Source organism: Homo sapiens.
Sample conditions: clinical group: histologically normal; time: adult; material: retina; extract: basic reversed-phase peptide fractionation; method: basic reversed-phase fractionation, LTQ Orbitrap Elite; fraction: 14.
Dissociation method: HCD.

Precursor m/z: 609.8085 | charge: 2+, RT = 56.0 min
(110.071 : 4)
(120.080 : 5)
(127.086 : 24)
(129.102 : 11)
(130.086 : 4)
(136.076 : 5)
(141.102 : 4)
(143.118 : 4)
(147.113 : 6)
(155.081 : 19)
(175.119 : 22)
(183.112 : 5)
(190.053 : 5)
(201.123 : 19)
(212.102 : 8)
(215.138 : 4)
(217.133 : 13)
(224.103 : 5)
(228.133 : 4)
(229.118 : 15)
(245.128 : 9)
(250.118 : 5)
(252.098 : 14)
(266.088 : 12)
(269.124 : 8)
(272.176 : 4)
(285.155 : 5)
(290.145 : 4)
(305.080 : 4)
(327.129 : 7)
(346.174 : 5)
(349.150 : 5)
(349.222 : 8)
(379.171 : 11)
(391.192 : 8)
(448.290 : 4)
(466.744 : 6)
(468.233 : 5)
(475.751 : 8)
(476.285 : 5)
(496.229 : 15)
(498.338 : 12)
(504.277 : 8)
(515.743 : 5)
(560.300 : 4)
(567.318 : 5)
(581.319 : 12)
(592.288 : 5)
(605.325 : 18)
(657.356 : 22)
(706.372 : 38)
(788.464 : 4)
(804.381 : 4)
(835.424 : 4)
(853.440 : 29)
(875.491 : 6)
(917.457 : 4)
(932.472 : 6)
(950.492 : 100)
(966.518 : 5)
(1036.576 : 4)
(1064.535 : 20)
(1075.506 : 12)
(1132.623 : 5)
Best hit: GPNPFTTLTDR
Chance of being right: 99%
Calculated monoisotopic mass: 1217.6041 Da
Protein's organism: Homo sapiens
Precursor neutral mass: 1217.602 Da
Order taken from the database: G1-P2
Ion assignments: imm. F 120.080; a2 127.086; b2 155.081; y1 175.119; internal PN 212.102; internal TL 215.138; internal PF-CO 217.133; internal PF 245.128; b3-NH3 252.098; b3 269.124; y2 290.145; internal PFT 346.174; b4-NH3 349.150; y3 391.192; y8-H2O^2+ 466.744; y8^2+ 475.751; y4 504.277; y5 605.325; y6 706.372; y7-H2O 835.424; y7 853.440; y8 950.492; y9 1064.535